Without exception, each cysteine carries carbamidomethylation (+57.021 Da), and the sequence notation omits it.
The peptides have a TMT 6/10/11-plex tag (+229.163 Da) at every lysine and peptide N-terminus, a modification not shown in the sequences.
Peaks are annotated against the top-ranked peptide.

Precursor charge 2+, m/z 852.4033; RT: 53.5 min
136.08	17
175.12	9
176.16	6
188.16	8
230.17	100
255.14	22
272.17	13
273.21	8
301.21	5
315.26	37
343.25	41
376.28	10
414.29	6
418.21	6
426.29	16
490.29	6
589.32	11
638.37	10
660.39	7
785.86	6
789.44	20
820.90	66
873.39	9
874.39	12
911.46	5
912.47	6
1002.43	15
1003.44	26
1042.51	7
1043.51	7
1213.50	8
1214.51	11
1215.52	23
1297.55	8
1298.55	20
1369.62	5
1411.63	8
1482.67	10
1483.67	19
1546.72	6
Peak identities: 175.12 is y1, 272.17 is y2, 873.39 is y7, 1002.43 is y8, 1214.51 is y10, 343.25 is b1, 490.29 is b2, 255.14 is y2-NH3, 418.21 is y3-NH3, 1297.55 is y11-CH4SO, 426.29 is b2-CH4SO, 638.37 is b4-CH4SO, 911.46 is b7-CH4SO, 1042.51 is b8-CH4SO, 315.26 is a1, 136.08 is imm. Y, 230.17 is cleaved tag, 1043.51 is b8-CH4SO M+1
Peptide call: LM[Oxidation]PDEGSMYYPR - 0.99
Modifications: oxidation on M2 | Formula: C72[13C]4H115N16[15N]O23S2 | Calculated monoisotopic mass: 1702.7898 Da | Mass error: +1.3 ppm | Share of listed intensity explained: 53% | From protein: Ganglioside-induced differentiation-associated protein 1 (Gdap1, O88741) | Species: Mus musculus | Order not fixed by the main ion series: P3-D4, G6-Y10

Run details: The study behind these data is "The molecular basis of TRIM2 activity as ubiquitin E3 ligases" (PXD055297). Species in the dataset: Homo sapiens and Mus musculus. Experimental condition: method: TMT isobaric labelling, high pH reversed-phase fractionation, nanoLC-MS/MS DDA; fraction: fraction 11. Enzyme: trypsin. Ion dissociation was performed by HCD.